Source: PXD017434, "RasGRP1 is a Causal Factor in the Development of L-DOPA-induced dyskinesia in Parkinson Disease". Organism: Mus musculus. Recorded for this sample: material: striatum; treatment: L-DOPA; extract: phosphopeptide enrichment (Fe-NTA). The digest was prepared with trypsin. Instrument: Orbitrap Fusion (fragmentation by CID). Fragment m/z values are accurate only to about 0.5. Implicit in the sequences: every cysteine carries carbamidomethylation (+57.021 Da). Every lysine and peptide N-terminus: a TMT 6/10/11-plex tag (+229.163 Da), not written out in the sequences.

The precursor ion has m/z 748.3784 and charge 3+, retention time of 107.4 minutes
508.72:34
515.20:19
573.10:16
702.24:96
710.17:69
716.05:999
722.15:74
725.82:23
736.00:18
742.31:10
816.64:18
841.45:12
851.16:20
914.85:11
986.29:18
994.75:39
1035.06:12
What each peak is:
mz,ion
508.72,y6++
702.24,y9++
716.05,parent-H3PO4+++
Candidates, best first:
- SES(+79.97)LDEEEKLELQR - low
- S(+79.97)ESLDEEEKLELQR - very low
These differ only in where the modification sits.
Source protein: cAMP-regulated phosphoprotein 21 (Arpp21, Q9DCB4) | Protein's organism: Mus musculus | Measured neutral mass: 2242.113 Da